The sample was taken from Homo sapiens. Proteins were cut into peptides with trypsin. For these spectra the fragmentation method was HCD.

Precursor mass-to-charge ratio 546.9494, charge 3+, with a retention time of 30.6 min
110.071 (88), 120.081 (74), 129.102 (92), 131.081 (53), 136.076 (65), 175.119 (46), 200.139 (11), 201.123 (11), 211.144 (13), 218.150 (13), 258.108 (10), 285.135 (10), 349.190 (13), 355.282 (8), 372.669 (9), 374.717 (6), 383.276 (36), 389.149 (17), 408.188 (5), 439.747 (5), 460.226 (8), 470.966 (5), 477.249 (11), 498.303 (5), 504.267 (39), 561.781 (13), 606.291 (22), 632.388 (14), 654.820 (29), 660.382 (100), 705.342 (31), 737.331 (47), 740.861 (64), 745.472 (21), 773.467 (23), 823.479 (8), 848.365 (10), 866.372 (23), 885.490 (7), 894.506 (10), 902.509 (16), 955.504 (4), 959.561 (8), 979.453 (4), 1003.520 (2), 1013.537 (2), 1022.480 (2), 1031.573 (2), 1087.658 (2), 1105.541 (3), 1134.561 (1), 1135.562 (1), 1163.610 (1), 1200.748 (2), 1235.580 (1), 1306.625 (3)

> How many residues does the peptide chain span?
It contains 13 residues.

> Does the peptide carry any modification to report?
Negative.

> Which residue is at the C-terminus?
K (lysine).

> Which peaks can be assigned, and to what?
{"218.150": "y2+ +AK", "349.190": "y3+ +M", "477.249": "y4+ +Q", "606.291": "y5+ +E", "737.331": "y6+ +M", "866.372": "y7+ +E", "979.453": "y8+ +L", "383.276": "b3+ +RLL", "660.382": "b5+ +YN", "773.467": "b6+ +L", "902.509": "b7+ +E", "129.102": "y1-H2O+", "200.139": "y2-H2O+", "201.123": "y2-NH3+", "460.226": "y4-NH3+", "848.365": "y7-H2O+", "885.490": "b7-NH3+", "355.282": "a3+", "632.388": "a5+", "745.472": "a6+", "389.149": "internal MEQ", "136.076": "imm(Y)"}

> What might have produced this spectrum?
RLLYNLEMEQMAK (0.99)

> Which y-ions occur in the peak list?
y2, y3, y4, y5, y6, y7 and y8.